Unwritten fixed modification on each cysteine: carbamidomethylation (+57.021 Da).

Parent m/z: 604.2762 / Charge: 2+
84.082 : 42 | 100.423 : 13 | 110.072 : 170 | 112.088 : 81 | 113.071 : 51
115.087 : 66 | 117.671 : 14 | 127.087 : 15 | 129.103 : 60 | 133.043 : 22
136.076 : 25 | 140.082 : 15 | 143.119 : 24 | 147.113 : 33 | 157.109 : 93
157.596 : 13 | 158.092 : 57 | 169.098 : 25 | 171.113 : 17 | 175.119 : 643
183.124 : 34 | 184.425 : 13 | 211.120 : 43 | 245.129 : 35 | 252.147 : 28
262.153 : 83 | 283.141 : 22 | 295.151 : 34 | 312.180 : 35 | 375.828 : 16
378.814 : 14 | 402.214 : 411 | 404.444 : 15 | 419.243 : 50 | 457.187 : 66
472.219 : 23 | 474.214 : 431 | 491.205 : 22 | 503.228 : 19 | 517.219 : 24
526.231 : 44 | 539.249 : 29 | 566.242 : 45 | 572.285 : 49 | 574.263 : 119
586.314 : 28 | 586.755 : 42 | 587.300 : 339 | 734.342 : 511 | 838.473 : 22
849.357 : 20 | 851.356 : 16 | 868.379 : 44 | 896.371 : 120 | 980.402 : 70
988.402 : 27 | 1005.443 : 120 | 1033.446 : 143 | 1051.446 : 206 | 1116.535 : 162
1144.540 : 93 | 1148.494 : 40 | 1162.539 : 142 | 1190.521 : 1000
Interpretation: RAMDVYCHR (0.99)
Monoisotopic mass: 1206.5386 Da
Share of listed intensity explained: 47%
Cleavages seen: 6 of 8
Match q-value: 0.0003
Fragment ions: [(175.119, "y1"), (312.180, "y2"), (734.342, "y5"), (849.357, "y6"), (980.402, "y7"), (1051.446, "y8"), (526.231, "y8(2+)"), (474.214, "b4"), (896.371, "b7"), (1033.446, "b8"), (517.219, "b8(2+)"), (157.109, "y1-H2O"), (158.092, "y1-NH3"), (295.151, "y2-NH3"), (211.120, "b2-NH3"), (457.187, "b4-NH3"), (868.379, "a7"), (1005.443, "a8"), (110.072, "Imm-H"), (112.088, "Imm-R-NH3"), (133.043, "Imm-C(cam)"), (136.076, "Imm-Y")]

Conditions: The sample under study is from Enterobacter cloacae. Conditions of this sample: strain: ATCC 23355; material: cell lysate; extract: streptavidin enrichment of click-labelled proteins. The proteins had been digested by trypsin. Data were collected on Q Exactive Plus. Fragment m/z values are singly charged equivalents where a charge could be assigned, and as recorded otherwise.